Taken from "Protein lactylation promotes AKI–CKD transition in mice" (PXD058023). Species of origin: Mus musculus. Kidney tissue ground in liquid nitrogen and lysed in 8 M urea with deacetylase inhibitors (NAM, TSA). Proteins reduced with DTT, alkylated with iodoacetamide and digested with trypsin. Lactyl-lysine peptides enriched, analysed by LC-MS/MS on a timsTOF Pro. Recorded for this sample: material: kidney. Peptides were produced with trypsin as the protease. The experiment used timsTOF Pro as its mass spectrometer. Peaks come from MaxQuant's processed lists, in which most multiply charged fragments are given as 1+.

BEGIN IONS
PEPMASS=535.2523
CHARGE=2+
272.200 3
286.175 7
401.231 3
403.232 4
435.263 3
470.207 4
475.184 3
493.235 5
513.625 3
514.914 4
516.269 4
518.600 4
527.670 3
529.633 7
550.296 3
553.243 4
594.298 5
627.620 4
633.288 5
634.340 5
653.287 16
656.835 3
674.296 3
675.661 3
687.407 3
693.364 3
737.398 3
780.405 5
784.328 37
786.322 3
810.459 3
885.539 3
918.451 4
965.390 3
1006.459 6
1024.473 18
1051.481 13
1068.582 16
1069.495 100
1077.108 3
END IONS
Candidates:
* AK[+86.0368]MTDFDR | 40%
Matched peaks: 286.18 (b2), 633.29 (b5), 653.29 (y5), 784.33 (y6), 1069.50 (precursor)